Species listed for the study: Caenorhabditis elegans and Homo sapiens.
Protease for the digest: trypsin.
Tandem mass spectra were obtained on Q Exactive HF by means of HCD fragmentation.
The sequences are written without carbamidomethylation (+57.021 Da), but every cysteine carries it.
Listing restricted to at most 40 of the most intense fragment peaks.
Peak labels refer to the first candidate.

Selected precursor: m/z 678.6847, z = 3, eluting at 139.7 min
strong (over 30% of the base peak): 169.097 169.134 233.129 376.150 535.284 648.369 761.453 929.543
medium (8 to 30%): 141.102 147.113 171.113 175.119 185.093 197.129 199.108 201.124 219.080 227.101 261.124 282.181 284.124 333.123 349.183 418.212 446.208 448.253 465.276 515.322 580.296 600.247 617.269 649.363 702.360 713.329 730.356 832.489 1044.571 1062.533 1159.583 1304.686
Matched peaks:
- 175.119: y(1)
- 349.183: y(3)
- 448.253: y(4)
- 535.284: y(5)
- 648.369: y(6)
- 761.453: y(7)
- 832.489: y(8)
- 929.543: y(9)
- 465.276: y(9)^2+
- 1044.571: y(10)
- 1304.686: y(12)
- 219.080: b(2)
- 333.123: b(3)
- 446.208: b(4)
- 617.269: b(7)
- 730.356: b(8)
- 600.247: b(7)-NH3
- 713.329: b(8)-NH3
- 418.212: a(4)
- 702.360: a(8)
- 141.102: int. PA-CO
- 169.097: int. PA
- 171.113: int. IG
- 201.124: int. IS
- 233.129: int. PY-CO
- 261.124: int. PY
- 282.181: int. PAI
- 284.124: int. DPA
- 376.150: int. PYD
Suggested sequence: M(+15.99)ANIGGGLPYDPAIISVSSR
ID confidence: high
Could also be: none
Modified residues: oxidation on M1 | Chemical formula: C88H144N24O29S | Monoisotopic mass: 2033.0252 Da | Precursor mass error: +3.5 ppm | Bonds covered: 14 of 19 | Protein: Protein LSM14 homolog car-1 (car-1, Q9XW17)